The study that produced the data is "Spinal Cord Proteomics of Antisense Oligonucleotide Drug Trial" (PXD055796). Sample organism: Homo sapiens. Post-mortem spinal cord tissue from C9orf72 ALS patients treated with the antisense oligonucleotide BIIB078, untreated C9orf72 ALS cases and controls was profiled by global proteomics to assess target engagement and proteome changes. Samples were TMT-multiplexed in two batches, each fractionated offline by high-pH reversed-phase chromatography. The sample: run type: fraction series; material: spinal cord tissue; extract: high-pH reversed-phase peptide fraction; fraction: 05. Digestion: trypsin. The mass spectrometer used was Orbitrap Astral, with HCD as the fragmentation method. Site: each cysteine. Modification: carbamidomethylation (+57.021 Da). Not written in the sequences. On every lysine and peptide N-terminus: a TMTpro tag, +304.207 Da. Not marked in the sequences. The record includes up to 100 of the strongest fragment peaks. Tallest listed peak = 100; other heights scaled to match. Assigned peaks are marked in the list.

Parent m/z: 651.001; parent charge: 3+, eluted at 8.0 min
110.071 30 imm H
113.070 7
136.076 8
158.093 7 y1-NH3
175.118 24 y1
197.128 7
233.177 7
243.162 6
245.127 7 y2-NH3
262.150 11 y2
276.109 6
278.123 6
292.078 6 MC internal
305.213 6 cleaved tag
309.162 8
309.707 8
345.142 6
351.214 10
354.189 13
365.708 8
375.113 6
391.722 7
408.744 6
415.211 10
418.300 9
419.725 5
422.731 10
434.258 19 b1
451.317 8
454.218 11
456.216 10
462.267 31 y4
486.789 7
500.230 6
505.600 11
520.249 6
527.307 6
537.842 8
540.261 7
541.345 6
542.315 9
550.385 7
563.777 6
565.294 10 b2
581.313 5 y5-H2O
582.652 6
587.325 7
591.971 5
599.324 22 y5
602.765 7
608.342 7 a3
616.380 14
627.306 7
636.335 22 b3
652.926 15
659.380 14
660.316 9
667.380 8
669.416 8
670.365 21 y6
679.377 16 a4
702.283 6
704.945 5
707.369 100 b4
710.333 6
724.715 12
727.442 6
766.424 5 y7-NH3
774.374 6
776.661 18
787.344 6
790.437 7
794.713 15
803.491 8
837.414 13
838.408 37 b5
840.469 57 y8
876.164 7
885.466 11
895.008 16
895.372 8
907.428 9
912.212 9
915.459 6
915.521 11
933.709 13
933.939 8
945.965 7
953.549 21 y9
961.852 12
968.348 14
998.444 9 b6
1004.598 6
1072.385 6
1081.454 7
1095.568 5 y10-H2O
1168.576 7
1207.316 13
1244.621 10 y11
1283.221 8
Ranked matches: {"EMAAMCLGLAHSLSR": "99%"}
Mods: only the fixed ones
Theoretical neutral mass: 1949.9810 Da
Bond coverage: 12 of 14
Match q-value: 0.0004
Organism: Homo sapiens
Neutral mass: 1949.981 Da